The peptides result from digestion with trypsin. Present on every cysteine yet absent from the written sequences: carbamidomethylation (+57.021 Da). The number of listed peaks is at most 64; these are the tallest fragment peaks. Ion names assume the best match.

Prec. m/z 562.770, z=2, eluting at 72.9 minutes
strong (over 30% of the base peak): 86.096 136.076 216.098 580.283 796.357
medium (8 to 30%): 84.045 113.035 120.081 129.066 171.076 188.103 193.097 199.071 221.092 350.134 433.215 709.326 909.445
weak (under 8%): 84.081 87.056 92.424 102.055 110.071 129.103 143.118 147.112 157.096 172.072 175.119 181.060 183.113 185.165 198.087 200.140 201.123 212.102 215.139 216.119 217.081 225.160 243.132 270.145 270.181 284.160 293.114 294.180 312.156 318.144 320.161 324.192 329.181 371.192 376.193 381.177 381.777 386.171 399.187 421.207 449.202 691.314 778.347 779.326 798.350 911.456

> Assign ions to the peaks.
y1 +R 175.119
y3 +SN 376.193
y4 +G 433.215
y5 +F 580.283
y6 +E 709.326
y7 +S 796.357
y8 +L 909.445
b2 +TN 216.098
b3 +L 329.181
y6-H2O 691.314
y7-H2O 778.347
y7-NH3 779.326
b2-H2O 198.087
b2-NH3 199.071
b3-NH3 312.156
b4-NH3 399.187
a2 188.103
LS-H2O internal 183.113
LS internal 201.123
SE internal 217.081
immonium E-H2O 84.045
immonium L/I 86.096
immonium N 87.056
immonium E 102.055
immonium F 120.081

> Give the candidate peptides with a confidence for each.
  TNLSEFGSNR [0.99]

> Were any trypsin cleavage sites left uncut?
No site was missed.

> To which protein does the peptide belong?
DNA gyrase subunit A (gyrA, A0A1A9HCN4, Helicobacter pylori), residues 626 to 635.